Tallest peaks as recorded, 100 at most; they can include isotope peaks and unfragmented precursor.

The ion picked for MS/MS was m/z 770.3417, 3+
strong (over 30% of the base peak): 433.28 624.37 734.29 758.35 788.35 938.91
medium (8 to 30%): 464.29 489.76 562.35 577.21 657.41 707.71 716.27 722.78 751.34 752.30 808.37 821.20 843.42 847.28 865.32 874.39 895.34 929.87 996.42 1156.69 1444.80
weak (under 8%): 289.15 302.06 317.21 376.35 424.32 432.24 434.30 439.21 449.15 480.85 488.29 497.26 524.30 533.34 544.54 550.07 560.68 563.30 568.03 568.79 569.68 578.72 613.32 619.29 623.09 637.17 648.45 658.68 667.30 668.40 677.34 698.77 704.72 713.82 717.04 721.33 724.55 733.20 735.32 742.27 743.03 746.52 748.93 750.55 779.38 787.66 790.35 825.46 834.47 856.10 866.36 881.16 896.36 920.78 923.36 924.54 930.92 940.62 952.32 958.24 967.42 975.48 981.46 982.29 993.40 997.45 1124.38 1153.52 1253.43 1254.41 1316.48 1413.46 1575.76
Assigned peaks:
y1 376.35
y2 433.28
y3 562.35
y4 619.29
y5 734.29
y6 865.32
y7 993.40
y8 1153.52
y8²⁺ 577.21
y9²⁺ 657.41
y10²⁺ 707.71
y11²⁺ 751.34
y13²⁺ 843.42
y14²⁺ 923.36
b1 317.21
b2 464.29
b3 624.37
b4 721.33
b5 808.37
b6 895.34
b7 996.42
b8 1156.69
b8²⁺ 578.72
b9 1316.48
b10 1444.80
b10²⁺ 722.78
b11 1575.76
b11²⁺ 788.35
b13²⁺ 874.39
b14²⁺ 938.91
b15²⁺ 967.42
y5-H2O 716.27
y6-H2O 847.28
y7-H2O 975.48
b14-H2O²⁺ 929.87
a1 289.15
y2+i 434.30
y3+i 563.30
y5+i 735.32
y6+i 866.36
b6+i 896.36
b7+i 997.45
Rank 1: (tmt)-SFC(cam)PSSTC(cam)C(cam)QMN(deam)GEGK(tmt)
Chance of being right: 0.98
Other possibilities: none found
Modifications: a TMT 6/10/11-plex tag on the N-terminus, carbamidomethylation on C3, carbamidomethylation on C8, carbamidomethylation on C9, deamidation on N12 and a TMT 6/10/11-plex tag on K16
Formula: C87[13C]8H151N23[15N]2O33S4
Intensity explained: 73%
Bond coverage: 15 of 15
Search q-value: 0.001
Species: Mus musculus

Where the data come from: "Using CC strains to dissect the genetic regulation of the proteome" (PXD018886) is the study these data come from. This one is from Mus musculus. Sample details: material: liver; strain: Collaborative Cross inbred strains (mixed); mixed: 10 Collaborative Cross mice of both sexes plus pooled reference channel. The digest was prepared with trypsin. Acquisition: CID on Orbitrap Fusion Lumos. Fragment masses are of low resolution, good to about 0.5 m/z.